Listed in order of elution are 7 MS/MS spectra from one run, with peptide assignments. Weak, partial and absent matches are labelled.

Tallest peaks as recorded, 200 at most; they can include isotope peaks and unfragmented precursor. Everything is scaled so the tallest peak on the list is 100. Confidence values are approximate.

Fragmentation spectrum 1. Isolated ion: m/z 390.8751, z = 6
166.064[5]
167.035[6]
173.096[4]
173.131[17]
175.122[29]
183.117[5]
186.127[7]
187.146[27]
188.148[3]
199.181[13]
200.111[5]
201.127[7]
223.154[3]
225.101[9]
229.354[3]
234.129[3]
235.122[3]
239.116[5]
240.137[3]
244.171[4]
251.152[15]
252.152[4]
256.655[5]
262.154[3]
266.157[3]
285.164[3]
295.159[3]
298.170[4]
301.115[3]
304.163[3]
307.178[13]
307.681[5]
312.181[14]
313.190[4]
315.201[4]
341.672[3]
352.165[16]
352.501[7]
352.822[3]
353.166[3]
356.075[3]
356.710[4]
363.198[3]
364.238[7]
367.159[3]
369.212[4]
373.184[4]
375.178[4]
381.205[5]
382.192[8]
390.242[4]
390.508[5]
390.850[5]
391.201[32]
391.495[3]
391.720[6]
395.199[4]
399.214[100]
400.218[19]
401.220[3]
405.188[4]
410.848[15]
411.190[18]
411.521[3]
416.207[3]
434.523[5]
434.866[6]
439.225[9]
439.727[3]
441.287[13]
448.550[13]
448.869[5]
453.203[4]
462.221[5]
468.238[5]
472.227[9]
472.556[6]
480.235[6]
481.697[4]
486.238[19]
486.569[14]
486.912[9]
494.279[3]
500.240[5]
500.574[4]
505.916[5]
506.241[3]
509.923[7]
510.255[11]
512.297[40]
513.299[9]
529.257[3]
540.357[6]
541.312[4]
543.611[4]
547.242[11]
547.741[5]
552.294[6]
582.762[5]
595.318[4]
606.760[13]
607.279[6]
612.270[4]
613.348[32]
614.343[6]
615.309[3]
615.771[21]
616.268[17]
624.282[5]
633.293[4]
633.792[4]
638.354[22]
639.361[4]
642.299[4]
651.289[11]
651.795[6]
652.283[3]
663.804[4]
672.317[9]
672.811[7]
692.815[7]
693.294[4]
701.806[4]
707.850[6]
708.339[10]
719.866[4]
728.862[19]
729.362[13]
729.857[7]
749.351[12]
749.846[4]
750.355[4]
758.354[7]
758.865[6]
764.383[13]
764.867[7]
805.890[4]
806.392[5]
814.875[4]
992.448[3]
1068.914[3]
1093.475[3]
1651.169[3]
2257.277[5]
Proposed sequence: LLHTDGAHERPGGDATVTISHR (prob. 90%)
Modifications: none; Intensity explained: 38%; Bonds covered: 9 of 21; Organism: Homo sapiens; Measured neutral mass: 2339.207 Da
Identified fragments: 175.122 y1, 199.181 a2, 200.111 y3++, 256.655 y4++, 295.159 y2-NH3, 298.170 y5-H2O++, 301.115 internal GGDA, 307.178 y5++, 307.681 y5++ M+1, 312.181 y2, 356.710 y6++, 364.238 b3, 381.205 y3-H2O, 382.192 y3-NH3, 399.214 y3, 400.218 y3 M+1, 401.220 y3 M+2, 486.238 b14+++, 486.569 b14+++ M+1, 494.279 y4-H2O, 509.923 b15+++, 510.255 b15+++ M+1, 512.297 y4, 513.299 y4 M+1, 543.611 b16+++, 613.348 y5, 719.866 b14-H2O++, 728.862 b14++, 729.362 b14++ M+1, 729.857 b14++ M+2, 764.383 b15++, 805.890 b16-H2O++, 806.392 b16-NH3++

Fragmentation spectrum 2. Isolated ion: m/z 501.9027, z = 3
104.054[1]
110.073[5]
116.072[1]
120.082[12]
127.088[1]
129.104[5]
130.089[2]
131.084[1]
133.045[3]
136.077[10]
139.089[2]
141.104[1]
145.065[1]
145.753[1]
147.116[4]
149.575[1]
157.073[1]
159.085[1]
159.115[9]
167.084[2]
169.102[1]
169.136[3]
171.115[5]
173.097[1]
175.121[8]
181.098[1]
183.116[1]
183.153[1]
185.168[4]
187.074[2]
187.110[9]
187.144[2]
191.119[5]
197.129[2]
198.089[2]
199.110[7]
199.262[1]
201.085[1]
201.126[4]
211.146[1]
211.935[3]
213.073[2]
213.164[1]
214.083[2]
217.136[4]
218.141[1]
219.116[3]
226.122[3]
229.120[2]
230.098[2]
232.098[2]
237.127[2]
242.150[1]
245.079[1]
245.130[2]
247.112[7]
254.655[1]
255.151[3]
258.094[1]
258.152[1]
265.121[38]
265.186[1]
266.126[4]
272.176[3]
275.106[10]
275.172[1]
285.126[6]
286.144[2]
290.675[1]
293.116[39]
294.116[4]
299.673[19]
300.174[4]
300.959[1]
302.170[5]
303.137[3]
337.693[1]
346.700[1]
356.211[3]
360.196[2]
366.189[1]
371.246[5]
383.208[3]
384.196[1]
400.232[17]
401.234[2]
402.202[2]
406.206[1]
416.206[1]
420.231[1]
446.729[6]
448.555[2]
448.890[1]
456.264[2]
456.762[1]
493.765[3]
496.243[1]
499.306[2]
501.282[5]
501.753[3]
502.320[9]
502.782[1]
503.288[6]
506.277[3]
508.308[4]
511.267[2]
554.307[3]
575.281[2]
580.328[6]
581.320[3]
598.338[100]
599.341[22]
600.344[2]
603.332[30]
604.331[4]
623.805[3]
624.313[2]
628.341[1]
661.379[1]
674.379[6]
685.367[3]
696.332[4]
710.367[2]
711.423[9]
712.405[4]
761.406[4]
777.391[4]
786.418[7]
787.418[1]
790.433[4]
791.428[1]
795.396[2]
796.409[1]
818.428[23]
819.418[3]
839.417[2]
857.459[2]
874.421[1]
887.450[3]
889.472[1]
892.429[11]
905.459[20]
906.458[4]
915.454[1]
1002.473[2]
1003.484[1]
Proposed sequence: C[Carbamidomethyl]PPFYESDHPVR (prob. 80%)
Measured neutral mass: 1502.686 Da
Identified fragments: 110.073 Imm-H, 120.082 Imm-F, 133.045 a1, 136.077 Imm-Y, 175.121 y1, 230.098 a2, 254.655 y4++, 258.094 b2, 371.246 y3, 416.206 y10+++, 448.555 y11+++, 448.890 y11+++ M+1, 508.308 y4, 575.281 y9++, 623.805 y10++, 710.367 y6, 839.417 y7, 1002.473 y8, 1003.484 y8 M+1

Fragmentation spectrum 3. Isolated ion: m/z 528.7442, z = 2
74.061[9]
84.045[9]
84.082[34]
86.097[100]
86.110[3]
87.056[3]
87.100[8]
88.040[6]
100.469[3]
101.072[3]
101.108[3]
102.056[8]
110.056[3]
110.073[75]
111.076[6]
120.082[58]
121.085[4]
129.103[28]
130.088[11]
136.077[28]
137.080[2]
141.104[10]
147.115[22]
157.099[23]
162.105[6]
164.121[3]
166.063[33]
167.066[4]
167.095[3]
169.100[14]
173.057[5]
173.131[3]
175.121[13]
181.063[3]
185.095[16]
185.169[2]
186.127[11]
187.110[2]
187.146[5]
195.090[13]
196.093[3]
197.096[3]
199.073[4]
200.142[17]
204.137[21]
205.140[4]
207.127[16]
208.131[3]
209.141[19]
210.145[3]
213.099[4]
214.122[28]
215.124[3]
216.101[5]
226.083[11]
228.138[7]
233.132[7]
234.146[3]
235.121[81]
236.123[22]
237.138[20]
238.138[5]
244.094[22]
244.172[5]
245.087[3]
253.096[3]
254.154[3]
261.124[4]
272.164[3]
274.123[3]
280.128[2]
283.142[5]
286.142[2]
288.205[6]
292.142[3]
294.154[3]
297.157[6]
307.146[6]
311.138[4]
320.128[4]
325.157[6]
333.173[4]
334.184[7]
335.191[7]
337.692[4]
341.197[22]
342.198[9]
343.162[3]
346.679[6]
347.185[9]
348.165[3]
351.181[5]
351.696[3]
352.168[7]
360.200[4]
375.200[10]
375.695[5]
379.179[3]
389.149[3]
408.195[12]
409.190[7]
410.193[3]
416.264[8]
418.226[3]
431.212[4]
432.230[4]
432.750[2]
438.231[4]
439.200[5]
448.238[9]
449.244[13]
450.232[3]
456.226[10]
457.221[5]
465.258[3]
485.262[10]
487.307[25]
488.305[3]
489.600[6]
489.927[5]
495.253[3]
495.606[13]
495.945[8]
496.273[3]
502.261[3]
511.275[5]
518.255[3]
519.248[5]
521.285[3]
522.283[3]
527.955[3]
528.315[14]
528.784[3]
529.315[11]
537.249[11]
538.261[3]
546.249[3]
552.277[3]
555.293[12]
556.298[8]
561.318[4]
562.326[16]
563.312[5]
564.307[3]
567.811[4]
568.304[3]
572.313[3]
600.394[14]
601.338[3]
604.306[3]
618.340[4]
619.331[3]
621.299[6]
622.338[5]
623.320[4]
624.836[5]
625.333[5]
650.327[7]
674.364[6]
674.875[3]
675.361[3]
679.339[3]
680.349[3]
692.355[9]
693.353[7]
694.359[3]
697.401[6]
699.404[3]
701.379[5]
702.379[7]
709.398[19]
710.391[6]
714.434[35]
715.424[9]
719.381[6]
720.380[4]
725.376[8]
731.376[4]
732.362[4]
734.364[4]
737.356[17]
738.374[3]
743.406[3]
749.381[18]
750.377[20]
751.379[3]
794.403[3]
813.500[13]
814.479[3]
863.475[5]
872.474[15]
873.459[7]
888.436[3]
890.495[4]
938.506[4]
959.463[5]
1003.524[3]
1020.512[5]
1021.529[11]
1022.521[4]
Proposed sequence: DGFSIETC[Carbamidomethyl]K (prob. 85%)
Modifications: carbamidomethylation on C8; Intensity explained: 20%; Bonds covered: 6 of 8; Organism: Homo sapiens; Measured neutral mass: 1055.474 Da
Identified fragments: 74.061 Imm-T, 84.045 Imm-E-H2O, 84.082 Imm-K-NH3, 86.097 Imm-L/I, 87.100 Imm-L/I M+1, 88.040 a1, 101.108 Imm-K, 102.056 Imm-E, 120.082 Imm-F, 121.085 Imm-F M+1, 129.103 y1-H2O, 130.088 y1-NH3, 147.115 y1, 173.057 b2, 307.146 y2, 320.128 b3, 389.149 b4-H2O, 408.195 y3, 650.327 y5, 737.356 y6

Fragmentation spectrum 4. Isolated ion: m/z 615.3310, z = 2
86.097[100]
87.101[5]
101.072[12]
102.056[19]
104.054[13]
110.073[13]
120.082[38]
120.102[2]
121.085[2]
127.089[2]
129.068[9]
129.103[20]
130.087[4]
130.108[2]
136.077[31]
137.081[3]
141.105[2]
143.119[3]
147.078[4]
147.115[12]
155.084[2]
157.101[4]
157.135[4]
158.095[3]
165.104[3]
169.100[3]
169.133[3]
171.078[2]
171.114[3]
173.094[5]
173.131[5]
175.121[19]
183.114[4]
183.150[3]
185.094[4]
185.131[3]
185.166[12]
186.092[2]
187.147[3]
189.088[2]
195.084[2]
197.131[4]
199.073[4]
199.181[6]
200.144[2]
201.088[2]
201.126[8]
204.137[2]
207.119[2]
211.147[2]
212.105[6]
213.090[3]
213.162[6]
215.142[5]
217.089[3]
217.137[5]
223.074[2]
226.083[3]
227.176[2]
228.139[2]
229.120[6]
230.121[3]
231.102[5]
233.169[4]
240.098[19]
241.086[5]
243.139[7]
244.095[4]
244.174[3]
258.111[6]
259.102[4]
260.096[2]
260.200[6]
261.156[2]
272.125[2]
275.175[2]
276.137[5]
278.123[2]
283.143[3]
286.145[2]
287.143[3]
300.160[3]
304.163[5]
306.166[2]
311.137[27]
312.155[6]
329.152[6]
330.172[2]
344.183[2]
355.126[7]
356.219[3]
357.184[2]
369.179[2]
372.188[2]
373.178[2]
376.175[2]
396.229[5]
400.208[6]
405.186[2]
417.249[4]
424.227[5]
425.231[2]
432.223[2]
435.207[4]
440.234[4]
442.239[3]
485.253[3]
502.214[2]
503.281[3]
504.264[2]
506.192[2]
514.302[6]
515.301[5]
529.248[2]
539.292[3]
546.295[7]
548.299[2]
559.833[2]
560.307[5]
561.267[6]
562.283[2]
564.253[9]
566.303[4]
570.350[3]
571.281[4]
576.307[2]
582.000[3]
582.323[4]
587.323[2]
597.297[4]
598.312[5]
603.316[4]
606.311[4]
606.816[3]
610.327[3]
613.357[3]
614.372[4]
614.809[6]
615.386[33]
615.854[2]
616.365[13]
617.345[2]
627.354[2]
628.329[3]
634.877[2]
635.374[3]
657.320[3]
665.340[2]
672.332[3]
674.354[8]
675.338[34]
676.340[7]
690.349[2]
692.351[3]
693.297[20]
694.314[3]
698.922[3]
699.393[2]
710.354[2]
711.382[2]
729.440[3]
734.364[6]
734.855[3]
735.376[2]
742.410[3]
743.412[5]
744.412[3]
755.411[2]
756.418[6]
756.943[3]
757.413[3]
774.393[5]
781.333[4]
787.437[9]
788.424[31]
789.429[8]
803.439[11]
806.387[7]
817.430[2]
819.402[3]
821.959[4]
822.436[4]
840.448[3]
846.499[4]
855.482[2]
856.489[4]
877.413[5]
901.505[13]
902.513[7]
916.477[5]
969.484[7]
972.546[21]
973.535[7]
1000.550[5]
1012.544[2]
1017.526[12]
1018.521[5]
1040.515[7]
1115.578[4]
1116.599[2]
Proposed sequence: EQALLEEIER (prob. 99%)
Modifications: none; Intensity explained: 32%; Bonds covered: 8 of 9; Organism: Homo sapiens; Measured neutral mass: 1228.647 Da
Identified fragments: 86.097 Imm-L/I, 87.101 Imm-L/I M+1, 101.072 Imm-Q, 102.056 a1, 158.095 y1-NH3, 175.121 y1, 240.098 b2-H2O, 241.086 b2-NH3, 258.111 b2, 304.163 y2, 311.137 b3-H2O, 329.152 b3, 356.219 internal LLE, 417.249 y3, 424.227 b4-H2O, 425.231 b4-H2O M+1, 442.239 b4, 546.295 y4, 675.338 y5, 676.340 y5 M+1, 788.424 y6, 789.429 y6 M+1, 901.505 y7, 902.513 y7 M+1, 972.546 y8

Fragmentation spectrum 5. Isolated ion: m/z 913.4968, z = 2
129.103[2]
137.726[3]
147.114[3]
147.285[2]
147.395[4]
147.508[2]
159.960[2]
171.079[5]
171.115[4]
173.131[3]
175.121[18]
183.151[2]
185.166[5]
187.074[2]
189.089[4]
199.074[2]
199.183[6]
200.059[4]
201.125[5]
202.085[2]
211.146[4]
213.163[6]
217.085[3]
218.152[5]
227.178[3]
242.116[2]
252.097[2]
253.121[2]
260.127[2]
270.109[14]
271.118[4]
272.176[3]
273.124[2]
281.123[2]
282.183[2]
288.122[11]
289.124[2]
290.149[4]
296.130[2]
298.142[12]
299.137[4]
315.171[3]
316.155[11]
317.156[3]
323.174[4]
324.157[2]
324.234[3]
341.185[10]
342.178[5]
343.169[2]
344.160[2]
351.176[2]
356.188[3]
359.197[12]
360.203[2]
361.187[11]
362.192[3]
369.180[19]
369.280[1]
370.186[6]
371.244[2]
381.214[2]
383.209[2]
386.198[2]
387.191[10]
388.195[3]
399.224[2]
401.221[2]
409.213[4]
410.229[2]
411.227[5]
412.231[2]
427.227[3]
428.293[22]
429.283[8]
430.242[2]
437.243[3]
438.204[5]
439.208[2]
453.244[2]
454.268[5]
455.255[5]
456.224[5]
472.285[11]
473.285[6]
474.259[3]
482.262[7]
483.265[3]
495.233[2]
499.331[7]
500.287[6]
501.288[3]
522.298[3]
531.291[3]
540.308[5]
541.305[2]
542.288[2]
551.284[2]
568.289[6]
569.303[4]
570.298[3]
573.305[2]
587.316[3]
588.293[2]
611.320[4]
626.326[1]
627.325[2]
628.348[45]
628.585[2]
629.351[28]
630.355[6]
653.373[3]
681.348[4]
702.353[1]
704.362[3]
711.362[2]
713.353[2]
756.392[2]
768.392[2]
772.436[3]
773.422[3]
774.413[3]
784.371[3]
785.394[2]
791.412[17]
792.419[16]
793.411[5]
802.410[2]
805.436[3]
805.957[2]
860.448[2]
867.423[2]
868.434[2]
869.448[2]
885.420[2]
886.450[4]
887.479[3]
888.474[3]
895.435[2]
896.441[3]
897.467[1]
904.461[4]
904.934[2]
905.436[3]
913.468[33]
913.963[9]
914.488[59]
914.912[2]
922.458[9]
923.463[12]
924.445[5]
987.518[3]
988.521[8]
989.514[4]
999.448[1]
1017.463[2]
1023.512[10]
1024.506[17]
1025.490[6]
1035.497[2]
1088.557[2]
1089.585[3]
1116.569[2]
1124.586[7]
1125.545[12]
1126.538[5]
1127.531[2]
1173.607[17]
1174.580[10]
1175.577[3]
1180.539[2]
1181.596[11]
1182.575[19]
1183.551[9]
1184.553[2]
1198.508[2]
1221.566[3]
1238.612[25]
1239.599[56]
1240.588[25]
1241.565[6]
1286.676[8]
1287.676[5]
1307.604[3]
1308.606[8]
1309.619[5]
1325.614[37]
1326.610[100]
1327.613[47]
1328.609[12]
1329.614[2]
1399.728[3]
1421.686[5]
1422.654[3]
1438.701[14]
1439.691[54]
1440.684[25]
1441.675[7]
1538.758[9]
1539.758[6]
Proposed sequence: ESPLLIGQQSTVSDVPR (prob. 40%)
Measured neutral mass: 1824.979 Da
Identified fragments: 175.121 y1, 189.089 a2, 199.074 b2-H2O, 217.085 b2, 272.176 y2, 296.130 b3-H2O, 371.244 y3, 409.213 b4-H2O, 427.227 b4, 522.298 b5-H2O, 540.308 b5, 573.305 y5, 587.316 y11++, 756.392 y7-NH3, 773.422 y7, 860.448 y8, 988.521 y9, 1116.569 y10, 1173.607 y11, 1286.676 y12, 1287.676 y12 M+1, 1438.701 b14-NH3

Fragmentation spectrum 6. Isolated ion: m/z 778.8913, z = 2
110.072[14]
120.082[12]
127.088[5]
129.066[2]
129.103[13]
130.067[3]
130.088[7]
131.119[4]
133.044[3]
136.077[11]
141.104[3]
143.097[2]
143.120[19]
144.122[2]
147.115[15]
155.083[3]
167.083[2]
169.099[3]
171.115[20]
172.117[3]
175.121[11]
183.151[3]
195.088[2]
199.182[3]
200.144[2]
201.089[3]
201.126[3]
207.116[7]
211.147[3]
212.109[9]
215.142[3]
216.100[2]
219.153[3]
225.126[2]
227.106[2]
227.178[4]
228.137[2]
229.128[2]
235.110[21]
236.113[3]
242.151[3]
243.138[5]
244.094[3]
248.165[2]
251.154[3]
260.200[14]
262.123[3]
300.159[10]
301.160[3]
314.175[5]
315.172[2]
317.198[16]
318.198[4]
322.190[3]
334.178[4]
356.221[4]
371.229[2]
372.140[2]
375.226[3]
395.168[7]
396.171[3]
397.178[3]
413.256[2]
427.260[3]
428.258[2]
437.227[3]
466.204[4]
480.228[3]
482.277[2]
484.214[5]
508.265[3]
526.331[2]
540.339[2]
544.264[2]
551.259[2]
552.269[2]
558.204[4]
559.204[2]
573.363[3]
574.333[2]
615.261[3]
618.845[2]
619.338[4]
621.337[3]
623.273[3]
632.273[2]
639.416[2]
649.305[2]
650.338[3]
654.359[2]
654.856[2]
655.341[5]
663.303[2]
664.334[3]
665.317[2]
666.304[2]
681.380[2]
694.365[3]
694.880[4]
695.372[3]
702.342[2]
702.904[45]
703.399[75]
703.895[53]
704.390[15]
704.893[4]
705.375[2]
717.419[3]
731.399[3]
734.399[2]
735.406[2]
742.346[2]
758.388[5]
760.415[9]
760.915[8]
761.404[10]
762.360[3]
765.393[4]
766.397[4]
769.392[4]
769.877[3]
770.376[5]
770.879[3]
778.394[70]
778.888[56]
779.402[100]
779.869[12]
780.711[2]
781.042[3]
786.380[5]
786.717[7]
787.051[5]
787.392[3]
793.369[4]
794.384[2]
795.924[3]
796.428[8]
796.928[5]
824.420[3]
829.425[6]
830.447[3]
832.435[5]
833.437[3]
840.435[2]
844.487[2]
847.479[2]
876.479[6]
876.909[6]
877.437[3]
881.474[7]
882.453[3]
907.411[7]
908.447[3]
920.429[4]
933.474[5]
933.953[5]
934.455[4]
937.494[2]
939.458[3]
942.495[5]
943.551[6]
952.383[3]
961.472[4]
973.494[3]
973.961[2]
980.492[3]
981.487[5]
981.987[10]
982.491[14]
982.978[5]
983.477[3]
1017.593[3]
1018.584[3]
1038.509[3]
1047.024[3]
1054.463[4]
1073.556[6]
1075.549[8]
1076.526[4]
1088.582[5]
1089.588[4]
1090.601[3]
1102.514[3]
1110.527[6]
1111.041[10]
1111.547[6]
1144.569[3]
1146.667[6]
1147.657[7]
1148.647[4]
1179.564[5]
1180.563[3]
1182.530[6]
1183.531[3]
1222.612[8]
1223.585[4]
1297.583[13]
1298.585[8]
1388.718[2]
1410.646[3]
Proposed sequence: YAVFN[Deamidated]EDGSLAELK (prob. 95%)
Modifications: deamidation on N5; Intensity explained: 18%; Bonds covered: 9 of 13; Organism: Homo sapiens; Measured neutral mass: 1555.768 Da
Identified fragments: 120.082 Imm-F, 129.103 y1-H2O, 130.088 y1-NH3, 136.077 Imm-Y, 147.115 y1, 207.116 a2, 235.110 b2, 236.113 b2 M+1, 260.200 y2, 334.178 b3, 371.229 y3-H2O, 573.363 y5, 717.419 y7, 769.877 p-H2O++, 770.376 p-NH3++, 770.879 p-NH3++ M+1, 778.888 p++, 832.435 y8, 833.437 y8 M+1, 961.472 y9, 1076.526 y10, 1223.585 y11, 1297.583 b12, 1298.585 b12 M+1, 1410.646 b13

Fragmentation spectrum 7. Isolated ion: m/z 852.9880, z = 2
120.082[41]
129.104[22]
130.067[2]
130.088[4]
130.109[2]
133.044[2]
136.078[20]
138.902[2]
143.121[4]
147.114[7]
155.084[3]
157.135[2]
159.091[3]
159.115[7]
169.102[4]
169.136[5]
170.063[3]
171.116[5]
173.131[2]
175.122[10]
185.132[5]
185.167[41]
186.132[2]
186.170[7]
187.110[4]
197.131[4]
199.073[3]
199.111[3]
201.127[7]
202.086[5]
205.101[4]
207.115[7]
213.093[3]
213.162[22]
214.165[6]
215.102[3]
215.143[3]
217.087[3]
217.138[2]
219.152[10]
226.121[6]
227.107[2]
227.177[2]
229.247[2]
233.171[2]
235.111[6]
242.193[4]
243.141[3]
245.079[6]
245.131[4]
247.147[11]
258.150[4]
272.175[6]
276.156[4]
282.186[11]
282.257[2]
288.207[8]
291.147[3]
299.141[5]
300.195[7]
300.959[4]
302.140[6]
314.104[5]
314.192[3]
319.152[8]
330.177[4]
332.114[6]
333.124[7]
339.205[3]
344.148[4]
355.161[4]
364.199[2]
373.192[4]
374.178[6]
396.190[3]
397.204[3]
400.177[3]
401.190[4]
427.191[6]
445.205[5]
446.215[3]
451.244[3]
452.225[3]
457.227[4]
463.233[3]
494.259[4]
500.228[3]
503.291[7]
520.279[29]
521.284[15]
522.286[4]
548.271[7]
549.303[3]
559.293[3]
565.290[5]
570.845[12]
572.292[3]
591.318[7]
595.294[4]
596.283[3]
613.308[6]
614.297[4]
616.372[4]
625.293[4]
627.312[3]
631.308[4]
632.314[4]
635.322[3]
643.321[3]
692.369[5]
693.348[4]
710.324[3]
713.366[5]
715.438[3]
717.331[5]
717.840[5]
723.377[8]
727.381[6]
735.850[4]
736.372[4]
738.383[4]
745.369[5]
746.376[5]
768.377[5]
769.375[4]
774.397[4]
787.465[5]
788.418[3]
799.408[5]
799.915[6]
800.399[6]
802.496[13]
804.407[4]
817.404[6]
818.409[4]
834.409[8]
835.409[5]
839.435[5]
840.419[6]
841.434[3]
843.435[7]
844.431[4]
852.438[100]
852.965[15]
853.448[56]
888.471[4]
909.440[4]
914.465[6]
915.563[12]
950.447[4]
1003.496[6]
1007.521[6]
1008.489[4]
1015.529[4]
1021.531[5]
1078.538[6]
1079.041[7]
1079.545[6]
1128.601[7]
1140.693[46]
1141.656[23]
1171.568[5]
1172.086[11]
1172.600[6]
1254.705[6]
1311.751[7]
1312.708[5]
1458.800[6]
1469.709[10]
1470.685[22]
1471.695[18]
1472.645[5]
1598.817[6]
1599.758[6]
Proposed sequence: FVFGNPQLSVIALGSR (prob. 85%)
Modifications: none; Intensity explained: 16%; Bonds covered: 10 of 15; Organism: Homo sapiens; Measured neutral mass: 1703.961 Da
Identified fragments: 120.082 Imm-F, 175.122 y1, 219.152 a2, 247.147 b2, 300.195 internal LSV, 339.205 internal PQL, 451.244 b4, 503.291 y5, 565.290 b5, 570.845 y11++, 616.372 y6, 715.438 y7, 802.496 y8, 915.563 y9, 1140.693 y11, 1254.705 y12, 1311.751 y13, 1458.800 y14

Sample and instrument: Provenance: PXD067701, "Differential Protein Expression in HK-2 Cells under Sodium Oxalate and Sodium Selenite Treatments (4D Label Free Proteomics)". Origin (species): Homo sapiens. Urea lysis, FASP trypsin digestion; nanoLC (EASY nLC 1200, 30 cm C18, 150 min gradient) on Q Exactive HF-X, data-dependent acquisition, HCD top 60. Recorded for this sample: strain: HK-2; material: cells. The proteins had been digested by trypsin. The technique used to fragment the peptides was HCD.